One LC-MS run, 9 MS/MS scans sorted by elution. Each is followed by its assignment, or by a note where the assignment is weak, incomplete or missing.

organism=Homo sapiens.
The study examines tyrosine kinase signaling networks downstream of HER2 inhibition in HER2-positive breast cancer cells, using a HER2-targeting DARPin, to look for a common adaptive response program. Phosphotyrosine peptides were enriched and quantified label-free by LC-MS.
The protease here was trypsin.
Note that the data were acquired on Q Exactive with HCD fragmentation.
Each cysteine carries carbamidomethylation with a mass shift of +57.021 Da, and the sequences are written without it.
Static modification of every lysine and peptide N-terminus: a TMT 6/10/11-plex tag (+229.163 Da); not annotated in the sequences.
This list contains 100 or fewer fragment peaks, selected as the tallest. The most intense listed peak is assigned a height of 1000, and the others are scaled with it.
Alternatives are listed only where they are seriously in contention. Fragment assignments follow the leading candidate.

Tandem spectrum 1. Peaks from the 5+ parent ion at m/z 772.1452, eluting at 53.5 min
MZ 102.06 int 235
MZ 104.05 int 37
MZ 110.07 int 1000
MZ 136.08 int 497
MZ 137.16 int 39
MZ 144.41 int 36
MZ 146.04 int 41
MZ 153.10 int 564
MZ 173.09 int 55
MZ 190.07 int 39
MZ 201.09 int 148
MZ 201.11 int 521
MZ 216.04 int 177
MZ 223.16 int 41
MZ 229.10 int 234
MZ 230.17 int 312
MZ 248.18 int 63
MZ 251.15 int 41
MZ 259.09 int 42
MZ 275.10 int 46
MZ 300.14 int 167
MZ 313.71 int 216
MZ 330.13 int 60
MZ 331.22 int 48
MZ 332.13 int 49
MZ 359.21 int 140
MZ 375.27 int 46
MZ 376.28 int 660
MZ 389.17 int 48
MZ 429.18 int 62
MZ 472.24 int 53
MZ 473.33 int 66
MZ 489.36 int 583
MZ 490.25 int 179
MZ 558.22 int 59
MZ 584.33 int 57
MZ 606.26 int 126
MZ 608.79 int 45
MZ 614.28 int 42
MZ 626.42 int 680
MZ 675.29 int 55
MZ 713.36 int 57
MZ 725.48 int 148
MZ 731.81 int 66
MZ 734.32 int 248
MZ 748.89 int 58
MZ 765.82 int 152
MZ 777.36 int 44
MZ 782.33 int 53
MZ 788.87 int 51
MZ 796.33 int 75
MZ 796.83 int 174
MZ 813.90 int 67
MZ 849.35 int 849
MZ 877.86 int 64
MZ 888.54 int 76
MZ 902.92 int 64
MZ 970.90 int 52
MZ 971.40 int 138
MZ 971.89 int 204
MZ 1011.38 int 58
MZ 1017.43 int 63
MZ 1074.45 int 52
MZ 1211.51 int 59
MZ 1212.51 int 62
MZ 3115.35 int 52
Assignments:
376.28 → y1+
489.36 → y2+
626.42 → y3+
313.71 → y3++
725.48 → y4+
888.54 → y5+
359.21 → b1+
490.25 → b2+
734.32 → b4+
849.35 → b5+
1017.43 → b7+
1074.45 → b8+
1211.51 → b9+
606.26 → b9++
731.81 → b11++
796.33 → b12++
877.86 → b13++
970.90 → b15++
472.24 → b2-H2O+
331.22 → a1+
173.09 → internal AE-CO
201.09 → internal AE
201.11 → internal PM-CO
223.16 → internal HL-CO
229.10 → internal PM
251.15 → internal HL
259.09 → internal EE
300.14 → internal PMA
330.13 → internal AEE
332.13 → internal MAE
389.17 → internal HHN
429.18 → internal PMAE
558.22 → internal PMAEE
614.28 → internal PAGHHN
102.06 → immonium E
104.05 → immonium M
110.07 → immonium H
136.08 → immonium Y
216.04 → immonium Y(ph)
230.17 → whole tag
1212.51 → b9+ 13C
Call: EMEDDPAGHHNEYEGIPMAEEY[Phospho]DYVHLK
How sure: 90%
Alternative assignments: none found
Precursor mass error: +1.5 ppm
Taxon: Homo sapiens

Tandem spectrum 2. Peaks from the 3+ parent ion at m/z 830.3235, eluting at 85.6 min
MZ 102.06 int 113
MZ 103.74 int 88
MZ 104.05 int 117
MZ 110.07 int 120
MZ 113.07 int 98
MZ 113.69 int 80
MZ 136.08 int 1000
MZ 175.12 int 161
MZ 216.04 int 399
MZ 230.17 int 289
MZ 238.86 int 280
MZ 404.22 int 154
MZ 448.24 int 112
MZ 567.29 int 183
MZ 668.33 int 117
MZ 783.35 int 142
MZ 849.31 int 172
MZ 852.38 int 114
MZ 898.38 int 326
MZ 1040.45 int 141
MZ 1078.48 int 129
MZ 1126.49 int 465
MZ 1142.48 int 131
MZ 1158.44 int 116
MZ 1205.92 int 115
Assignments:
175.12 → y1+
404.22 → y4+
567.29 → y5+
849.31 → y7+
448.24 → b2+
668.33 → b4+
783.35 → b5+
898.38 → b6+
1126.49 → b8+
104.05 → immonium M
136.08 → immonium Y
230.17 → whole tag
Call: SMGYDDLDYGM[Oxidation]M[Oxidation]S[Phospho]DYGTAR
How sure: 45%
Alternative assignments: SMGYDDLDY[Phospho]GM[Oxidation]M[Oxidation]SDYGTAR (40%); SMGYDDLDYGM[Oxidation]M[Oxidation]SDY[Phospho]GTAR (10%)
The fragments leave the site open.
Taxon: Homo sapiens

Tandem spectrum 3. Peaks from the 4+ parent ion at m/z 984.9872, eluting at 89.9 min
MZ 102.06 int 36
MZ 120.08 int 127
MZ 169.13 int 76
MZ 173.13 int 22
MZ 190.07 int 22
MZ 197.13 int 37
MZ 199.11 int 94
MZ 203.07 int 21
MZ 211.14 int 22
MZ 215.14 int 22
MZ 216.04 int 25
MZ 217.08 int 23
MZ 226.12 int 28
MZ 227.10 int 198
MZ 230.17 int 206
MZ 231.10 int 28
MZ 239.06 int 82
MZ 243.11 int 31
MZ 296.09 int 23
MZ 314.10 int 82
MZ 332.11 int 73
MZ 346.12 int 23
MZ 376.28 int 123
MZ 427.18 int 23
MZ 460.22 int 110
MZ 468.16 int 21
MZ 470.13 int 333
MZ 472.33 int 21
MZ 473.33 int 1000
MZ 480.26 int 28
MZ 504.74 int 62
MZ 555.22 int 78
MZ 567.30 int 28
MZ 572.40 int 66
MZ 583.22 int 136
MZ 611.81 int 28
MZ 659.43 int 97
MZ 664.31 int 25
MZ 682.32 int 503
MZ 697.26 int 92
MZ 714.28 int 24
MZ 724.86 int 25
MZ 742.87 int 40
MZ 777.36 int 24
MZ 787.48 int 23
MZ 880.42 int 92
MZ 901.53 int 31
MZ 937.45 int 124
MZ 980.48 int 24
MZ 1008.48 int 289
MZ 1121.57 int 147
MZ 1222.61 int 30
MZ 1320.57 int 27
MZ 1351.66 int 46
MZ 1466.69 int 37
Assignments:
376.28 → y1+
473.33 → y2+
572.40 → y3+
659.43 → y4+
787.48 → y5+
901.53 → y6+
480.26 → b2+
567.30 → b3+
682.32 → b4+
880.42 → b6+
937.45 → b7+
1008.48 → b8+
1121.57 → b9+
1222.61 → b10+
1351.66 → b11+
1466.69 → b12+
664.31 → b4-H2O+
980.48 → prec-H2O++++
169.13 → internal PV-CO
197.13 → internal PV
199.11 → internal PT
203.07 → internal SD
211.14 → internal LP
215.14 → internal LT
217.08 → internal DT
227.10 → internal PE
231.10 → internal TE
243.11 → internal NQ
314.10 → internal EDS-H2O
332.11 → internal EDS
346.12 → internal TED
470.13 → internal PEY[Phospho]
583.22 → internal PEY[Phospho]I
697.26 → internal PEY[Phospho]IN
102.06 → immonium E
120.08 → immonium F
216.04 → immonium Y(ph)
230.17 → whole tag
Call: YSSDPTGALTEDSIDDTFLPVPEY[Phospho]INQSVPK
How sure: 90%
Alternative assignments: YSSDPTGALTEDSIDDT[Phospho]FLPVPEYINQSVPK (5%)
The fragments leave the site open.
Precursor mass error: +4.7 ppm
Taxon: Homo sapiens

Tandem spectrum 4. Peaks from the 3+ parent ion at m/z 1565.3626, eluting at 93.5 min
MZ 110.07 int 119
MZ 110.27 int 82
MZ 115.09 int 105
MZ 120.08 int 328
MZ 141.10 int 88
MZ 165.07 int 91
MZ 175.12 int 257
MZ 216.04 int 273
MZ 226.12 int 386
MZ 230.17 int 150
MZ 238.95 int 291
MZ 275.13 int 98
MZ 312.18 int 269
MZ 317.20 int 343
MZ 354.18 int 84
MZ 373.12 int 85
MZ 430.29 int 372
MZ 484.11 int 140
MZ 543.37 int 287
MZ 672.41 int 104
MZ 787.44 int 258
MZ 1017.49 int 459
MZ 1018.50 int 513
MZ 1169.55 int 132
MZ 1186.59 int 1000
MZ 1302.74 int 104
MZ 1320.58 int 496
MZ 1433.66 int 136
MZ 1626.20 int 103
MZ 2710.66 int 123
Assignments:
175.12 → y1+
312.18 → y2+
1018.50 → y10+
1186.59 → y12+
317.20 → b1+
430.29 → b2+
543.37 → b3+
672.41 → b4+
787.44 → b5+
1017.49 → b7+
1320.58 → b10+
1433.66 → b11+
1169.55 → y12-NH3+
226.12 → internal PQ
275.13 → internal HH
354.18 → internal PQQ
373.12 → internal CPD
110.07 → immonium H
120.08 → immonium F
216.04 → immonium Y(ph)
230.17 → whole tag
Call: SLLEDDDMGDLVDAEEY[Phospho]LVPQQGFFCPDPAPGAGGMVHHR
How sure: 90%
Alternative assignments: none found
Precursor mass error: -3.1 ppm
Taxon: Homo sapiens

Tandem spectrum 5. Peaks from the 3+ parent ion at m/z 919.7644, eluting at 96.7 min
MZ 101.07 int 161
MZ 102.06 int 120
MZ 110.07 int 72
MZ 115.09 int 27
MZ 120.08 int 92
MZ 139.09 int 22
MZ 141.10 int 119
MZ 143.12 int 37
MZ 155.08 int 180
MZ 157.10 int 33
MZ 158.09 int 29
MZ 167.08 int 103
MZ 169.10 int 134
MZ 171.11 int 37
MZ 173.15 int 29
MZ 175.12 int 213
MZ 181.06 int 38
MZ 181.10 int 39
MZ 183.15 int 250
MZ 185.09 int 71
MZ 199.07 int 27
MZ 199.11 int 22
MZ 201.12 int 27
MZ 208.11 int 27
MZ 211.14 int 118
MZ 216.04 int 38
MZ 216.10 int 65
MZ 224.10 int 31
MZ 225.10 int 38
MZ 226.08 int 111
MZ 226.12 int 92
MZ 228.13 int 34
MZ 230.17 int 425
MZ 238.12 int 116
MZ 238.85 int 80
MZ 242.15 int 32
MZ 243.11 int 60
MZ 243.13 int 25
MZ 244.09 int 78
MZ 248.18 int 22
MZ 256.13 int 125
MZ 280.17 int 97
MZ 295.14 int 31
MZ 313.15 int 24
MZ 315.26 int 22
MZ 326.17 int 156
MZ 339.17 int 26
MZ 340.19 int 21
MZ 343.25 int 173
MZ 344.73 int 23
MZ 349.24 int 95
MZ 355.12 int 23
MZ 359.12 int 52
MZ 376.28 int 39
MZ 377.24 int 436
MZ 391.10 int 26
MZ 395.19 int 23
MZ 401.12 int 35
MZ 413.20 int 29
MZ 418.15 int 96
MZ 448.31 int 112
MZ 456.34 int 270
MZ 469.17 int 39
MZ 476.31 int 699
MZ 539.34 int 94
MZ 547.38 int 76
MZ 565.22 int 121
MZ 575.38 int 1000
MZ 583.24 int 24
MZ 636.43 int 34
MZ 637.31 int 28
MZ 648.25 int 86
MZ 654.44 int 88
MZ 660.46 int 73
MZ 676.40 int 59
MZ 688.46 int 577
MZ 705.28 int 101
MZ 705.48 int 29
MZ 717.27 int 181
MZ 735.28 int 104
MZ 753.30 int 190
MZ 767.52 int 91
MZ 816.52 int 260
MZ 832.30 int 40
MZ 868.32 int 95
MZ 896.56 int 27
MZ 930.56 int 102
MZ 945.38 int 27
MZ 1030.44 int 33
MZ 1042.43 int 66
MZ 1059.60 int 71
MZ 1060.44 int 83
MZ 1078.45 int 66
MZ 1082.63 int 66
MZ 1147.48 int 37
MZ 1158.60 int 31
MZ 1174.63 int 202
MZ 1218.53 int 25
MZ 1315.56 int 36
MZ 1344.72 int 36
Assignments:
175.12 → y1+
418.15 → y2+
565.22 → y3+
753.30 → y5+
868.32 → y6+
1078.45 → y8+
377.24 → b1+
476.31 → b2+
575.38 → b3+
688.46 → b4+
816.52 → b5+
930.56 → b6+
1059.60 → b7+
1174.63 → b8+
1344.72 → b10+
158.09 → y1-NH3+
401.12 → y2-NH3+
648.25 → y4-H2O+
735.28 → y5-H2O+
1060.44 → y8-H2O+
1147.48 → y9-H3PO4+
1218.53 → y10-H3PO4+
1315.56 → y11-H3PO4+
349.24 → a1+
448.31 → a2+
547.38 → a3+
660.46 → a4+
141.10 → internal PA-CO
143.12 → internal LG-CO
155.08 → internal GP
169.10 → internal PA
171.11 → internal LG
183.15 → internal PL-CO
211.14 → internal PL
216.10 → internal NE-CO
226.08 → internal NE-H2O
226.12 → internal GPA
242.15 → internal IQ
243.11 → internal QN
244.09 → internal NE
326.17 → internal PLD
359.12 → internal NED
391.10 → internal FY[Phospho]
413.20 → internal PLDS
101.07 → immonium Q
102.06 → immonium E
120.08 → immonium F
216.04 → immonium Y(ph)
230.17 → whole tag
Call: FVVIQNEDLGPAS[Phospho]PLDSTFY[Phospho]R
How sure: 99%
Alternative assignments: none found
Precursor mass error: +0.4 ppm
Taxon: Homo sapiens

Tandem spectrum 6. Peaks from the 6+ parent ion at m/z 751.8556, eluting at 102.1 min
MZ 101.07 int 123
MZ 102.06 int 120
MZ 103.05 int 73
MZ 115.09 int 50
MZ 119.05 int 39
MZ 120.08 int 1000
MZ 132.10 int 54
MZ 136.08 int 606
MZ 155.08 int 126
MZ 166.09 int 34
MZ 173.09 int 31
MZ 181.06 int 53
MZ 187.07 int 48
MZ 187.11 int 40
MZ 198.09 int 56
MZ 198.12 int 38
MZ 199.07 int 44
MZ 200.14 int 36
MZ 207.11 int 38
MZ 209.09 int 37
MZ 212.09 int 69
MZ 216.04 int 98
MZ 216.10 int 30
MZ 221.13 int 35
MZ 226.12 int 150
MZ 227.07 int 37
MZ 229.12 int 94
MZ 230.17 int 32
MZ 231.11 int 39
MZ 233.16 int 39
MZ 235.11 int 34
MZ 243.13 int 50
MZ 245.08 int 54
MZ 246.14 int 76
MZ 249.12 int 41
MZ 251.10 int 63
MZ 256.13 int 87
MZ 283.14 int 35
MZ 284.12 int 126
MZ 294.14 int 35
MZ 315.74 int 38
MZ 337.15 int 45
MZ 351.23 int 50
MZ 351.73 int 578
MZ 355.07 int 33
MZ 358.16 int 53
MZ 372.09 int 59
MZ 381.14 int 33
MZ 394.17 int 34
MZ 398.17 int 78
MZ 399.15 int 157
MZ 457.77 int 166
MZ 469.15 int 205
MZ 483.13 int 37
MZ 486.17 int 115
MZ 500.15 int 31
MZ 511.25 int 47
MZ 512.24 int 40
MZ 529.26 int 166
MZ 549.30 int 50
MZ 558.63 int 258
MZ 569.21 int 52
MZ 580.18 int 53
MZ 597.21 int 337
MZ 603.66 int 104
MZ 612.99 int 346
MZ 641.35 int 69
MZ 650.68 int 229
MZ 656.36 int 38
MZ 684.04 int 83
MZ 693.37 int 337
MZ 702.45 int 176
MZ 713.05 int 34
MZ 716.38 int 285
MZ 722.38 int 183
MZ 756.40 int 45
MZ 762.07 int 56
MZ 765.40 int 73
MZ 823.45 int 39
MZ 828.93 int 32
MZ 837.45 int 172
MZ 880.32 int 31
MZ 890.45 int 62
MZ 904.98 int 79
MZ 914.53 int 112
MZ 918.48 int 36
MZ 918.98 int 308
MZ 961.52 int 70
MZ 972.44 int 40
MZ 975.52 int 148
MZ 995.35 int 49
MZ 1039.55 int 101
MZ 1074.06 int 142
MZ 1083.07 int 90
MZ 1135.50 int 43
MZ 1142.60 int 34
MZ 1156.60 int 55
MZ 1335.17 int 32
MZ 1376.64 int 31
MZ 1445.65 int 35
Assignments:
132.10 → y1+
246.14 → y2+
529.26 → y5+
702.45 → b2+
351.73 → b2++
914.53 → b4+
457.77 → b4++
837.45 → b10++
558.63 → b10+++
918.98 → b11++
612.99 → b11+++
975.52 → b12++
650.68 → b12+++
1039.55 → b13++
693.37 → b13+++
1083.07 → b14++
722.38 → b14+++
1156.60 → b15++
1335.17 → b18++
890.45 → b18+++
229.12 → y2-NH3+
358.16 → y3-NH3+
511.25 → y5-H2O+
512.24 → y5-NH3+
828.93 → b10-NH3++
1074.06 → b14-H2O++
155.08 → internal PG
173.09 → internal TA
187.07 → internal GE
198.09 → internal QS-H2O
198.12 → internal PQ-CO
207.11 → internal SF-CO
216.10 → internal QS
221.13 → internal TF-CO
226.12 → internal PQ
227.07 → internal DE-H2O
231.11 → internal TF-H2O
235.11 → internal SF
243.13 → internal LE
245.08 → internal DE
249.12 → internal TF
284.12 → internal PGE
372.09 → internal QY[Phospho]
398.17 → internal PGEN
469.15 → internal PQY[Phospho]
500.15 → internal QY[Phospho]Q
597.21 → internal PQY[Phospho]Q
101.07 → immonium Q
102.06 → immonium E
120.08 → immonium F
136.08 → immonium Y
216.04 → immonium Y(ph)
230.17 → whole tag
Call: KDPDERPTFEYIQSFLEDYFTATEPQY[Phospho]QPGENL
How sure: 50%
Alternative assignments: KDPDERPTFEYIQSFLEDY[Phospho]FTATEPQYQPGENL (35%)
The fragments leave the site open.
Taxon: Homo sapiens

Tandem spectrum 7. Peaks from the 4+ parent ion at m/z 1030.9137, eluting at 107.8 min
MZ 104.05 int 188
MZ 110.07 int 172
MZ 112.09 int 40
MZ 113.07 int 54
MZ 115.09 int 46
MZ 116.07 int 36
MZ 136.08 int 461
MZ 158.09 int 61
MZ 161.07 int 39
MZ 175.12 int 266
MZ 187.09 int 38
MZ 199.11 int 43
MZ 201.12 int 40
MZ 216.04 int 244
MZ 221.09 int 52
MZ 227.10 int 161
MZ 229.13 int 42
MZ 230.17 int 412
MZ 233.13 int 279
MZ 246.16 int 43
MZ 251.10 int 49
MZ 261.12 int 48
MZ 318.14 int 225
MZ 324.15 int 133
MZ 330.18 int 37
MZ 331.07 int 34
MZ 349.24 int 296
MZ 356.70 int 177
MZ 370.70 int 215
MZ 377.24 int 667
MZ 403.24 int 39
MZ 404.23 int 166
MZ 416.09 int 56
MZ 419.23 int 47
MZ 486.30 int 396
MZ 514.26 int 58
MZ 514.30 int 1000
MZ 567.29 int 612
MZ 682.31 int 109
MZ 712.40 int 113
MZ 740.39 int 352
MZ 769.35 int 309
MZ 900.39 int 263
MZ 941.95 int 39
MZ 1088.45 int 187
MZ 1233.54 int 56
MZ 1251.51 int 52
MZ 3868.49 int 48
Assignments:
175.12 → y1+
246.16 → y2+
404.23 → y4+
567.29 → y5+
682.31 → y6+
769.35 → y7+
900.39 → y8+
1088.45 → y10+
1251.51 → y11+
377.24 → b1+
514.30 → b2+
740.39 → b4+
370.70 → b4++
419.23 → b5++
158.09 → y1-NH3+
229.13 → y2-NH3+
330.18 → y3-NH3+
941.95 → b14-H3PO4++
349.24 → a1+
486.30 → a2+
712.40 → a4+
199.11 → internal PE-CO
221.09 → internal YG
227.10 → internal PE
233.13 → internal PY-CO
261.12 → internal PY
318.14 → internal PYG
324.15 → internal PEP
416.09 → internal GY[Phospho]D
104.05 → immonium M
110.07 → immonium H
112.09 → immonium R-NH3
136.08 → immonium Y
216.04 → immonium Y(ph)
230.17 → whole tag
Call: FHPEPYGLEDDQRS[Phospho]MGY[Phospho]DDLDYGMMSDYGTAR
How sure: 60%
Alternative assignments: FHPEPY[Phospho]GLEDDQRSMGY[Phospho]DDLDYGMMSDYGTAR (10%); FHPEPY[Phospho]GLEDDQRS[Phospho]MGYDDLDYGMMSDYGTAR (10%)
The fragments leave the site open.
Taxon: Homo sapiens

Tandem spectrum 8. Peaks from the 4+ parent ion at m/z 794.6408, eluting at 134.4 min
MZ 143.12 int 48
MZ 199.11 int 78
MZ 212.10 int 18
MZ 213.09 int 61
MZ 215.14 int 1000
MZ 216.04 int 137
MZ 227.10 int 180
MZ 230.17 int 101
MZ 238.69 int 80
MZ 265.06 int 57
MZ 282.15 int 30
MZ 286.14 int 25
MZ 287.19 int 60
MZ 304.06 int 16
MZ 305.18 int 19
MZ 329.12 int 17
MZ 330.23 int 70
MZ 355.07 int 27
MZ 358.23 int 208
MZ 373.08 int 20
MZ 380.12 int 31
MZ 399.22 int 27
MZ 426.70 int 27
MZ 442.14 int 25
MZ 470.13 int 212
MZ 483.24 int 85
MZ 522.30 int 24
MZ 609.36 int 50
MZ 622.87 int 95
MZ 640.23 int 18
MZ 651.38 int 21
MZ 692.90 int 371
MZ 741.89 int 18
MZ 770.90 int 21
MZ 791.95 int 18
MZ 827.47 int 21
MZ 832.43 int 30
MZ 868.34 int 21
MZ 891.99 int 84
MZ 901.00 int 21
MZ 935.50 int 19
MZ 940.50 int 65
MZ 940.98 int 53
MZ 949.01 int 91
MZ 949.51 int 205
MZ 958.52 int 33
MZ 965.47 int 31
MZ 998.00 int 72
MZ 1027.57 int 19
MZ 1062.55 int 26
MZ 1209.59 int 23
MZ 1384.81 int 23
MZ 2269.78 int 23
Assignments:
215.14 → y2+
287.19 → b1+
358.23 → b2+
622.87 → b8++
651.38 → b9++
741.89 → b10++
940.98 → b14++
998.00 → b15++
1384.81 → b10-H3PO4+
692.90 → b10-H3PO4++
791.95 → b12-H3PO4++
832.43 → b12-NH3++
827.47 → b13-H3PO4++
891.99 → b14-H3PO4++
949.01 → b15-H3PO4++
330.23 → a2+
199.11 → internal PT
212.10 → internal NP
227.10 → internal PE
282.15 → internal PPS
286.14 → internal PST
355.07 → internal EY[Phospho]-H2O
373.08 → internal EY[Phospho]
380.12 → internal T[Phospho]PT
399.22 → internal LGLD
470.13 → internal PEY[Phospho]
640.23 → internal PEY[Phospho]LG
216.04 → immonium Y(ph)
230.17 → whole tag
Call: GAPPSTFKGT[Phospho]PTAENPEY[Phospho]LGLDVPV
How sure: 85%
Alternative assignments: none found
Precursor mass error: +0.2 ppm
Taxon: Homo sapiens

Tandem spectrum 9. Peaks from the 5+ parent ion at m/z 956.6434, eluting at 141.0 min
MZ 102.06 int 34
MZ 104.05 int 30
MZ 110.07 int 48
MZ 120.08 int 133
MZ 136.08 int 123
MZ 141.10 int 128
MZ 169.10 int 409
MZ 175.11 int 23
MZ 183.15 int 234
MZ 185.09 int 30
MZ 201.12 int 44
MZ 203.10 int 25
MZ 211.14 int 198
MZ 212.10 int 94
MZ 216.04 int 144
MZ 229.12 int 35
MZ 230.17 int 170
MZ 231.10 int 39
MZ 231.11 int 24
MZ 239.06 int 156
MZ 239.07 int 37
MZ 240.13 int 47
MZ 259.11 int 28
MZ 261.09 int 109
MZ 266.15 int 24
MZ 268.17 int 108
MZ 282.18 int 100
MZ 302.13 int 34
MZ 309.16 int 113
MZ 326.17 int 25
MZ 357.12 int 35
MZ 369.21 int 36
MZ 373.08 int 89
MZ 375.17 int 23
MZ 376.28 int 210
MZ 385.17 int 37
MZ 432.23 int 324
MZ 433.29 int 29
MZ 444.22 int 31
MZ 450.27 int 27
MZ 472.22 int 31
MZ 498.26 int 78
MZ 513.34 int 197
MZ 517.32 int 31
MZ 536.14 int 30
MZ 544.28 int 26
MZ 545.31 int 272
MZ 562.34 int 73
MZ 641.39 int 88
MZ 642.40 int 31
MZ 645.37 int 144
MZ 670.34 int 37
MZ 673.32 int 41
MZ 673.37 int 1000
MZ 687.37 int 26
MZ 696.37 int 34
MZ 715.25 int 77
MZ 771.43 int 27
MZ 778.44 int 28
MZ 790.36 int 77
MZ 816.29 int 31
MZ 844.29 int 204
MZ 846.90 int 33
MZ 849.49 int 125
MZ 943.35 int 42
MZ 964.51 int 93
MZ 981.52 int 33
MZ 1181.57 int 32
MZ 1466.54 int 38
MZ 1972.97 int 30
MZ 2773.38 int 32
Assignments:
376.28 → y1+
513.34 → y2+
641.39 → y3+
778.44 → y4+
849.49 → y5+
964.51 → y6+
432.23 → b2+
545.31 → b3+
673.37 → b4+
981.52 → b7+
517.32 → a3+
645.37 → a4+
141.10 → internal AP-CO
169.10 → internal AP
175.11 → internal TT-CO
183.15 → internal PL-CO
185.09 → internal TT-H2O
201.12 → internal VT
203.10 → internal TT
211.14 → internal PL
212.10 → internal PN
229.12 → internal DL
231.10 → internal TE
231.11 → internal VM
240.13 → internal APA
261.09 → internal ME
268.17 → internal PAV
282.18 → internal PLA
302.13 → internal TEA
309.16 → internal PPN
326.17 → internal DPL
357.12 → internal IY[Phospho]
369.21 → internal PAVT
373.08 → internal Y[Phospho]E
375.17 → internal PNY
450.27 → internal PLAPA
472.22 → internal PPNY
536.14 → internal YY[Phospho]E
715.25 → internal PPNYY[Phospho]
844.29 → internal PPNYY[Phospho]E
102.06 → immonium E
104.05 → immonium M
110.07 → immonium H
120.08 → immonium F
136.08 → immonium Y
216.04 → immonium Y(ph)
230.17 → whole tag
Call: SDLQPPNYY[Phospho]EVMEFDPLAPAVTTEAIY[Phospho]EEIDAHQHK
How sure: 25%
Alternative assignments: SDLQPPNY[Phospho]YEVMEFDPLAPAVTTEAIY[Phospho]EEIDAHQHK (25%); SDLQPPNY[Phospho]Y[Phospho]EVMEFDPLAPAVTTEAIYEEIDAHQHK (20%)
The fragments leave the site open.